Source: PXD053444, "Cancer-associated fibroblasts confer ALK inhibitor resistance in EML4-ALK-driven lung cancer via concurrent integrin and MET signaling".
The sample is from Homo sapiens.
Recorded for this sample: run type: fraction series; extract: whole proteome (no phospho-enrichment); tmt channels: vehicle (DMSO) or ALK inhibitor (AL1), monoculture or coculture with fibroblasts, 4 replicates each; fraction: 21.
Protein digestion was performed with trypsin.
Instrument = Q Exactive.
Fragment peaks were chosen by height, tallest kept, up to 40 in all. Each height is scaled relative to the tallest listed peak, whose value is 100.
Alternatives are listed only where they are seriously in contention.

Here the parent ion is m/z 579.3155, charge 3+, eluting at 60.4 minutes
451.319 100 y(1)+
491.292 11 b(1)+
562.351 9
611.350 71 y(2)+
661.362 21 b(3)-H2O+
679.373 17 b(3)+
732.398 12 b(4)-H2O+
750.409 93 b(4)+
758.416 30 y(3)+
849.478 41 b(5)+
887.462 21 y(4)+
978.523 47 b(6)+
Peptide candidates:
1. (tmtpro)-WSTAVEFC(cam)K(tmtpro) (confident)
Theoretical neutral mass: 1734.9260 Da | Matched intensity: 98% | Backbone bonds with an ion: 7 of 8 | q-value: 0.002 | Species: Homo sapiens | Precursor neutral mass: 1734.925 Da